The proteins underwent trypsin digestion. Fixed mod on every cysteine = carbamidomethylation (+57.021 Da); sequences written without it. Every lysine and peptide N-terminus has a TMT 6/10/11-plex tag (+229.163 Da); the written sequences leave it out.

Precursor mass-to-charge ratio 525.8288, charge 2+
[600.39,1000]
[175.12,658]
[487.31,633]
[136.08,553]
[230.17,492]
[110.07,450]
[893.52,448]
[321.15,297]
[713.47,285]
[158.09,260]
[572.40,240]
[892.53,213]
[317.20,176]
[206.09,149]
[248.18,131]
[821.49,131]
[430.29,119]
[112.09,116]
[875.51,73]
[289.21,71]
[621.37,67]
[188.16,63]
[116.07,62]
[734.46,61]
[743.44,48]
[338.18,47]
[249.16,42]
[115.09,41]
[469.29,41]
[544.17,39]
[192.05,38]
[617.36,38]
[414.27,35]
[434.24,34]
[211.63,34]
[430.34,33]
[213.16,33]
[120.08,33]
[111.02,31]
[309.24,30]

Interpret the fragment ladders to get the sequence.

The precursor is at m/z 525.8288, its charge is 2+, and its neutral mass is 1049.643 Da.

y ladder, read from the C-terminal end, beginning with water plus a proton (19.018):
y1 175.12: +156.10 = R
y2 338.18: +163.06 = Y
y(n) 621.37: +283.19 = a gap (residues unknown)
y(n) 734.46: +113.09 = L/I
From the last y ion up to MH+: 316.19 = S with the terminal +229.16

From a start of one proton (1.007), the b ions read from the N-terminal end:
b1 317.20: +316.19 = S with the terminal +229.16
b2 430.29: +113.09 = L/I
b3 487.31: +57.02 = G
b4 600.39: +113.08 = L/I
b5 713.47: +113.08 = L/I
Step from the last b ion to MH+ less water: 319.17 = possibly R + Y (order not shown)

The peptide comes out as SLGIIYR, calculated mass 1049.644 Da. Telling L from I takes more than these masses.

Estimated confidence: confident, 99%
Fragment ions: 112.09 -> imm(R-NH3), 136.08 -> imm(Y), 158.09 -> y1-NH3, 175.12 -> y1, 230.17 -> cleaved tag, 289.21 -> a1, 317.20 -> b1, 321.15 -> y2-NH3, 338.18 -> y2, 430.29 -> b2, 434.24 -> y3-NH3, 469.29 -> b3-H2O, 487.31 -> b3, 572.40 -> a4, 600.39 -> b4, 621.37 -> y5, 713.47 -> b5, 734.46 -> y6